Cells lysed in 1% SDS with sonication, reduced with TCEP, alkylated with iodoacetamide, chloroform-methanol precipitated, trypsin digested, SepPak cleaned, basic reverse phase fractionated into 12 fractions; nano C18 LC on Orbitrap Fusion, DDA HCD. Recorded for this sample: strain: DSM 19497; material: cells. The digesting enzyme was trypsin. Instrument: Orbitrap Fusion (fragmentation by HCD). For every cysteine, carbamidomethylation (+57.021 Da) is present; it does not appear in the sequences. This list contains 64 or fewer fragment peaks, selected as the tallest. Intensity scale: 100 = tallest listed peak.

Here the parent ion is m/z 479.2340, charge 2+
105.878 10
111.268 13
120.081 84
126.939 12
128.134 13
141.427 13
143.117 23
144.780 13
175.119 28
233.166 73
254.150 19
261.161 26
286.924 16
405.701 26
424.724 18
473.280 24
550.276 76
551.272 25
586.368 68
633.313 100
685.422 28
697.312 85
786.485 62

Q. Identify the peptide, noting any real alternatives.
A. FLM[+15.9949]NFNR
Conf.: 98%
Other candidates: none

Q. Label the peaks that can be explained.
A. 120.081 is Imm-F | 175.119 is y(1) | 233.166 is a(2) | 261.161 is b(2) | 405.701 is y(6)++ | 550.276 is y(4) | 633.313 is y(5)-CH4SO | 697.312 is y(5)

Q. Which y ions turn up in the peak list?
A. y1, y4, y5 and y6.

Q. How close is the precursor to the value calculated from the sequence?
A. The theoretical m/z is 479.2342, which gives an error of -0.4 ppm.

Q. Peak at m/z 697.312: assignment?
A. The peak at m/z 697.312 is the ion y(5), which here means the last 5 residues (MNFNR), charge 1+.

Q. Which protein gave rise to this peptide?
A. Isoprenyl transferase (FEAC_22620, A0A0D8FRS3), residues 77 to 83.